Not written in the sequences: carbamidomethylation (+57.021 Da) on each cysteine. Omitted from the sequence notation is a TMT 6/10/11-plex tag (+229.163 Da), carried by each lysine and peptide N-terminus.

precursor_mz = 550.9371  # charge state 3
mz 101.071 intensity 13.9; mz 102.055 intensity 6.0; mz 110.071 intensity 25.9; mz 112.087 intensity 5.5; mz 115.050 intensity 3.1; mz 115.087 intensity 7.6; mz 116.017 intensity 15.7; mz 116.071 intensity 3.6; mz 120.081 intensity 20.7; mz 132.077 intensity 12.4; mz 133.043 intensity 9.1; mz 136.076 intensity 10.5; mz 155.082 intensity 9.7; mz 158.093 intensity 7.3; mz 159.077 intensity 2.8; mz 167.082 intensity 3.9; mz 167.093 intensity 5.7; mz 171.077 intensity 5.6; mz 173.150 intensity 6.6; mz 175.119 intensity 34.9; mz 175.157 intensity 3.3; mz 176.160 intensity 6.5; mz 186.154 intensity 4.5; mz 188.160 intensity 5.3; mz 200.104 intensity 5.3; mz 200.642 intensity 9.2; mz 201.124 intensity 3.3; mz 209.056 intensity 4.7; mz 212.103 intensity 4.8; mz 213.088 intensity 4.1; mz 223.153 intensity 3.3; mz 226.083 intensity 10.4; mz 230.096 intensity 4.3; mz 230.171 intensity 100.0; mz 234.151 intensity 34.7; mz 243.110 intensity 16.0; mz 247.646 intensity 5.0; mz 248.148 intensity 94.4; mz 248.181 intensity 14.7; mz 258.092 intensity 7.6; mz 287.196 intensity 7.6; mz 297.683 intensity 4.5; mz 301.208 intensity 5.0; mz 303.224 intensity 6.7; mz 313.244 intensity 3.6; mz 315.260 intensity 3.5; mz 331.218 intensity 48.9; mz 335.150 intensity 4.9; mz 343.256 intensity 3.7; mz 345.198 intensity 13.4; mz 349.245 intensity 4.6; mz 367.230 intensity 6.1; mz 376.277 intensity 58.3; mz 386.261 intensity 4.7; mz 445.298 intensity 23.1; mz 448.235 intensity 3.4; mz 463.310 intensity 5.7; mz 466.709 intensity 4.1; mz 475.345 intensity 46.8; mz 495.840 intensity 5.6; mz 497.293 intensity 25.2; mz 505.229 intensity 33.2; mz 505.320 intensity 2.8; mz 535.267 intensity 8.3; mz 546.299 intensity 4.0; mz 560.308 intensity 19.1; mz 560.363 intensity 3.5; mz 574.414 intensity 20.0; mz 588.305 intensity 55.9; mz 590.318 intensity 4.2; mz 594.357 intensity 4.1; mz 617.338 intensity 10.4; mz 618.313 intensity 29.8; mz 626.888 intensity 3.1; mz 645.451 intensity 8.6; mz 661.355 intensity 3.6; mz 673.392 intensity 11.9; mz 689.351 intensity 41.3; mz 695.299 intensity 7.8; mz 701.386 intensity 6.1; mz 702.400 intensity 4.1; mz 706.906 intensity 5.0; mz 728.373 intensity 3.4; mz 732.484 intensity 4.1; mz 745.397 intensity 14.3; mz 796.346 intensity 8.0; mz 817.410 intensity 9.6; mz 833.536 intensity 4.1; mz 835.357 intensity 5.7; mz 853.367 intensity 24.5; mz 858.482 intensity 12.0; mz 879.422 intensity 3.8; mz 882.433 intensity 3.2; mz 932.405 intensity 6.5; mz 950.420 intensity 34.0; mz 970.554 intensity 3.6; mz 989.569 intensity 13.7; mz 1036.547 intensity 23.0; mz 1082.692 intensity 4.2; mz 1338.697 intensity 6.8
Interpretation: TPCLPGTCSCLR - confident
Mods: only the fixed ones | Calculated monoisotopic mass: 1649.7891 Da | Precursor error: +0.2 ppm | Explained intensity: 31% | Cleavages seen: 9 of 11 | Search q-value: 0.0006 | From protein: Histone-lysine N-methyltransferase SETMAR (SETMAR, Q53H47) | Residues: 80-91 | Species: Homo sapiens
Peaks accounted for:
230.171 → cleaved tag
588.305 → b3
331.218 → b1
175.119 → y1
950.420 → y8
853.367 → y7
560.308 → a3
673.392 → a4
133.043 → immonium C(cam)
535.267 → y4
796.346 → y6
695.299 → y5
158.093 → y1-NH3
303.224 → a1
932.405 → y8-H2O
701.386 → b4
835.357 → y7-H2O
112.087 → immonium R-NH3
466.709 → y8-H2O++
448.235 → y3

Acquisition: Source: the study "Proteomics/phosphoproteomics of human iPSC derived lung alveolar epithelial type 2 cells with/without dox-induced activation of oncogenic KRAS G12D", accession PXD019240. Species sampled: Homo sapiens. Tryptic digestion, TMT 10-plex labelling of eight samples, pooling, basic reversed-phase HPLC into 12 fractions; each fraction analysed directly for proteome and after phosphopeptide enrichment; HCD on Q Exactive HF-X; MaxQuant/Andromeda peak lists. The sample: strain: iPSC line with NKX2-1 GFP and SFTPC tdTomato reporters; material: iPSC-derived alveolar epithelial type 2 cells; genotype: doxycycline-inducible KRAS G12D in AAVS1; extract: whole proteome; tmt mix: doxycycline vs vehicle. The digestion used trypsin. The experiment used Q Exactive HF-X as its mass spectrometer. The software merged each recognised isotope cluster into one peak at charge 1.